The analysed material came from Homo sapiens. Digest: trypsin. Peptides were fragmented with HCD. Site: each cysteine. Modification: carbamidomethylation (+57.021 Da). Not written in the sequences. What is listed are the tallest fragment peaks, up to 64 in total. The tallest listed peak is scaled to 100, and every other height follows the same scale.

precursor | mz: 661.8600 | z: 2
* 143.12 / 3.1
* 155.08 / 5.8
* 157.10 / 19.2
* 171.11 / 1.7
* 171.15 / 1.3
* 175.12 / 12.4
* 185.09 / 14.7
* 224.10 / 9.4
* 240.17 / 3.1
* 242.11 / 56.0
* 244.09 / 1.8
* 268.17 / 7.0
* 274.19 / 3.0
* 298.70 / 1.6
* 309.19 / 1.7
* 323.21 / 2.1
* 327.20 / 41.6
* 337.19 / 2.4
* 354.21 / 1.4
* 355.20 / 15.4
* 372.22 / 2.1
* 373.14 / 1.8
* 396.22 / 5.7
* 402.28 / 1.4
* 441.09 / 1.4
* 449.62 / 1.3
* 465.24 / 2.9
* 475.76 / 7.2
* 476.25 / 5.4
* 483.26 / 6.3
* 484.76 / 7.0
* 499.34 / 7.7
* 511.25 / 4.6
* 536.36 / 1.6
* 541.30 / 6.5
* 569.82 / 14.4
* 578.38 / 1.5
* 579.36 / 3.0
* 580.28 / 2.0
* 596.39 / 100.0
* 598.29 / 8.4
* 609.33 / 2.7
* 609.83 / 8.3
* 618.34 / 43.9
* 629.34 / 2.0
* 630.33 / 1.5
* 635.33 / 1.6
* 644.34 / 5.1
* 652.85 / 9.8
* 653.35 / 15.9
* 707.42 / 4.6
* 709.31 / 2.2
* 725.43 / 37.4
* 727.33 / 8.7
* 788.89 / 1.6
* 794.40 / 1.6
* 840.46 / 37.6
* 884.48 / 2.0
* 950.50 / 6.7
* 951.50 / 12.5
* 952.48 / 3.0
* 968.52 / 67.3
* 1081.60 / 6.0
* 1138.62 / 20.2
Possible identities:
  SPGIQDEPPKVR (99%)
PTMs: none
Elemental formula: C57H95N17O19
Theoretical neutral mass: 1321.6990 Da
Share of listed intensity explained: 94%
Backbone bonds with an ion: 11 of 11
Species: Homo sapiens
Observed mass: 1321.705 Da
Fragment matches:
* 143.12 / 3.1 GI-28 internal
* 155.08 / 5.8 PG internal
* 157.10 / 19.2 a2
* 171.11 / 1.7 GI internal
* 171.15 / 1.3 ?
* 175.12 / 12.4 y1
* 185.09 / 14.7 b2
* 224.10 / 9.4 b3-18
* 240.17 / 3.1 ?
* 242.11 / 56.0 b3
* 244.09 / 1.8 QD internal
* 268.17 / 7.0 PGI internal
* 274.19 / 3.0 y2
* 298.70 / 1.6 ?
* 309.19 / 1.7 ?
* 323.21 / 2.1 PPK internal
* 327.20 / 41.6 a4
* 337.19 / 2.4 b4-18
* 354.21 / 1.4 y6-18(2+)
* 355.20 / 15.4 b4
* 372.22 / 2.1 ?
* 373.14 / 1.8 QDE internal
* 396.22 / 5.7 PGIQ internal
* 402.28 / 1.4 y3
* 441.09 / 1.4 ?
* 449.62 / 1.3 ?
* 465.24 / 2.9 b5-18
* 475.76 / 7.2 y8-18(2+)
* 476.25 / 5.4 y8-17(2+)
* 483.26 / 6.3 b5
* 484.76 / 7.0 y8(2+)
* 499.34 / 7.7 y4
* 511.25 / 4.6 ?
* 536.36 / 1.6 ?
* 541.30 / 6.5 y9(2+)
* 569.82 / 14.4 y10(2+)
* 578.38 / 1.5 ?
* 579.36 / 3.0 y5-17
* 580.28 / 2.0 b6-18
* 596.39 / 100.0 y5
* 598.29 / 8.4 b6
* 609.33 / 2.7 ?
* 609.83 / 8.3 y11-17(2+)
* 618.34 / 43.9 y11(2+)
* 629.34 / 2.0 ?
* 630.33 / 1.5 ?
* 635.33 / 1.6 ?
* 644.34 / 5.1 ?
* 652.85 / 9.8 p-18(2+)
* 653.35 / 15.9 p-17(2+)
* 707.42 / 4.6 y6-18
* 709.31 / 2.2 b7-18
* 725.43 / 37.4 y6
* 727.33 / 8.7 b7
* 788.89 / 1.6 ?
* 794.40 / 1.6 ?
* 840.46 / 37.6 y7
* 884.48 / 2.0 ?
* 950.50 / 6.7 y8-18
* 951.50 / 12.5 y8-17
* 952.48 / 3.0 ?
* 968.52 / 67.3 y8
* 1081.60 / 6.0 y9
* 1138.62 / 20.2 y10